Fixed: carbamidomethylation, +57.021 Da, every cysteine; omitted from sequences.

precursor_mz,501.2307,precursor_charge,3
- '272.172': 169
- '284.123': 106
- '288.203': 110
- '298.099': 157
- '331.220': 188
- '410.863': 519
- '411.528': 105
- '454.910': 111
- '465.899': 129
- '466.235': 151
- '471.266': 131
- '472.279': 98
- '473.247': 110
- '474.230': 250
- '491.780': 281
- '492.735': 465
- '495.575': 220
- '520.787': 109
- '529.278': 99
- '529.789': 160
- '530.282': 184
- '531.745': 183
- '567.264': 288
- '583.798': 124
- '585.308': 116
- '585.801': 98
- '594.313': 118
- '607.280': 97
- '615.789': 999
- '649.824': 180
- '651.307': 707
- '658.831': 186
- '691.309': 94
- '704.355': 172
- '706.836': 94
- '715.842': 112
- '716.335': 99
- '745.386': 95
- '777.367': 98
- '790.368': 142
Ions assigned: y2 +RR (331.220), y8++ (474.230), y9++ +D (531.745), y10++ +A (567.264), y11++ +P (615.789), y11+++ (410.863), y12++ +A (651.307), y11-NH3++ (607.280), internal-PAD (284.123)
Ranking:
1) AEAPADVASEDDRR: highly likely, 90%
Modifications: none
Theoretical neutral mass: 1500.6805 Da
Precursor error: -6.8 ppm
Matched intensity: 42%
Bond coverage: 6 of 13
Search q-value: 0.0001
Stretches of unproven order: A1-E2, V7-D12

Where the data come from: The sample was prepared from Myxococcus xanthus. Recorded for this sample: material: cells; treatment: biotin 100 µM and cephalexin 35 µg/ml; time: 4 h; medium: 1% CTT liquid medium; extract: streptavidin enrichment of biotinylated proteins, on-bead tryptic digest. Protease for the digest: trypsin. Instrument = Orbitrap Exploris 480; fragmentation = HCD.